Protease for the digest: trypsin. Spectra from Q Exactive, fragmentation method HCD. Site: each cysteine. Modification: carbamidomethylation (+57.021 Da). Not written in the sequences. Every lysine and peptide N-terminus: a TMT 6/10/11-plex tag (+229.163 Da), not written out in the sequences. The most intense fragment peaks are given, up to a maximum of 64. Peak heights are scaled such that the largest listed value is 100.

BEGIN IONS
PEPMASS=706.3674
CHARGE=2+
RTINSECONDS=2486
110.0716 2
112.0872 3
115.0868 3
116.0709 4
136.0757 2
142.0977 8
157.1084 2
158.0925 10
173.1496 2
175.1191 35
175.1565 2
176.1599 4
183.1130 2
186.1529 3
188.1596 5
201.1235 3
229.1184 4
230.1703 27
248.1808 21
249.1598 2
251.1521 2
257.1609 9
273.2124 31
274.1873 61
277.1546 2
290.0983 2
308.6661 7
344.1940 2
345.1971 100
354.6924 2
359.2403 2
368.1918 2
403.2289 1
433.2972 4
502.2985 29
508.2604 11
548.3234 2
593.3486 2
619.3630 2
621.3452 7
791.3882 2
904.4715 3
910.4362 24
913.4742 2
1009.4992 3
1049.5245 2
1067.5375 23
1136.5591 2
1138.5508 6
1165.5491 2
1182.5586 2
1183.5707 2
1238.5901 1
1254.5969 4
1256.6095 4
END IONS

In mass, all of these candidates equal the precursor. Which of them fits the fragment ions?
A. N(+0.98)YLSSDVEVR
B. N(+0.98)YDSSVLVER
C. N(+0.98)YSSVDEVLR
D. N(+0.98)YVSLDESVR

A, peptide N(+0.98)YLSSDVEVR. Matched b and y ions per candidate: 13 for A, 7 for B, 5 for C and 7 for D.

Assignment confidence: near certain, 99%
Annotated peaks: 175.1191: y1 +R, 274.1873: y2 +V, 403.2289: y3 +E, 502.2985: y4 +V, 791.3882: y7 +SSD, 904.4715: y8 +L, 1067.5375: y9 +Y, 345.1971: b1 +N(+0.98), 508.2604: b2 +Y, 621.3452: b3 +L, 910.4362: b6 +SSD, 1009.4992: b7 +V, 1138.5508: b8 +E, 157.1084: y1-H2O, 158.0925: y1-NH3, 257.1609: y2-NH3, 1049.5245: y9-H2O, 593.3486: a3, 183.1130: internal LS-H2O, 201.1235: internal LS, 229.1184: internal VE, 249.1598: internal YL-CO, 277.1546: internal YL, 290.0983: internal SSD, 112.0872: immonium R-NH3, 136.0757: immonium Y, 230.1703: cleaved tag